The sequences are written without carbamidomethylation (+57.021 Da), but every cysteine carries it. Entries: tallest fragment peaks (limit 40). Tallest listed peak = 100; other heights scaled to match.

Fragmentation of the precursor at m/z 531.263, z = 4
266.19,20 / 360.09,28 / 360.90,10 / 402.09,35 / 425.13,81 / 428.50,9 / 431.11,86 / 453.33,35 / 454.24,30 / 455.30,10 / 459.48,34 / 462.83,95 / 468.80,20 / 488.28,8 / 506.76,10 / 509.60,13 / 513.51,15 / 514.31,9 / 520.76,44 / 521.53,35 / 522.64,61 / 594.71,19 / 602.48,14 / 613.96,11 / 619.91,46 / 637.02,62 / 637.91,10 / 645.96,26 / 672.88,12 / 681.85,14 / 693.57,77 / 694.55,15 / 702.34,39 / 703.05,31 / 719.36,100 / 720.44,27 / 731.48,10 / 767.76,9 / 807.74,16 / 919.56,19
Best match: HGEQHEGQHYSIPLQDLK[+6.0201] (0.90)
Chemical formula: C86[13C]6H138N28O30 | Monoisotopic mass: 2121.0335 Da | Bonds covered: 8 of 17 | Residues whose order the peaks leave open: H1-H5, G7-H9, P13-L14, Q15-D16, L17-K18
Fragment ions: [(266.19, "y2"), (719.36, "y6"), (919.56, "y8"), (703.05, "y12^2"), (767.76, "y13^2"), (520.76, "b9^2"), (602.48, "b10^2"), (402.09, "b10^3"), (645.96, "b11^2"), (431.11, "b11^3"), (702.34, "b12^2"), (807.74, "b14^2"), (619.91, "b16^3"), (360.09, "b6^2 or y6^2"), (720.44, "y6 isotope")]

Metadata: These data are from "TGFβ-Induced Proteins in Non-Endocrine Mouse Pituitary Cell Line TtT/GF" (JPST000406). This sample is of Mus musculus origin. Experimental condition: strain: TtT/GF; material: cultured cells; silac mix: vehicle (light) and TGFβ (heavy); fraction: fraction 10. Digest: trypsin. Instrument used: LTQ Orbitrap. MS2 resolution: low (0.5 m/z tolerance).